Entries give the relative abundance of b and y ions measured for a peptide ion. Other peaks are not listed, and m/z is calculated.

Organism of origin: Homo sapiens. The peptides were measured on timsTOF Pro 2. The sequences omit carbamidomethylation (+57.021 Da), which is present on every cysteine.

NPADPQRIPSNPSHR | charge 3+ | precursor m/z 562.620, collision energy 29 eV
737.879, 1818 y13 2+
702.361, 9546 y12 2+
644.847, 8184 y11 2+
596.321, 5908 y10 2+
532.291, 1818 y9 2+
496.263, 8638 y4
399.210, 10000 y3

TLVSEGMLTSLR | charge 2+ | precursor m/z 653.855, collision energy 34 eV
1092.572, 4119 y10
993.503, 2942 y9
906.471, 1471 y8
777.429, 3677 y7
720.407, 7061 y6
589.367, 7939 y5
476.283, 6914 y4
215.139, 10000 b2

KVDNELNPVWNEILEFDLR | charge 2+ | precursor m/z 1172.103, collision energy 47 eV
1530.795, 3418 y12
1148.595, 5947 y9
1009.531, 3037 b9
813.410, 10000 b7
586.283, 1519 b5
403.230, 3672 y3
288.203, 5571 y2

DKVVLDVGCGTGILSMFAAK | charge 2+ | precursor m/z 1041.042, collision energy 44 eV
1526.734, 9648 y15
1411.707, 4912 y14
1314.672, 4211 b13
1312.639, 4385 y13
1255.617, 1930 y12
1043.519, 4912 b10
826.467, 8945 b8
670.377, 1754 b6
555.350, 9297 b5
442.266, 1930 b4
289.187, 10000 y3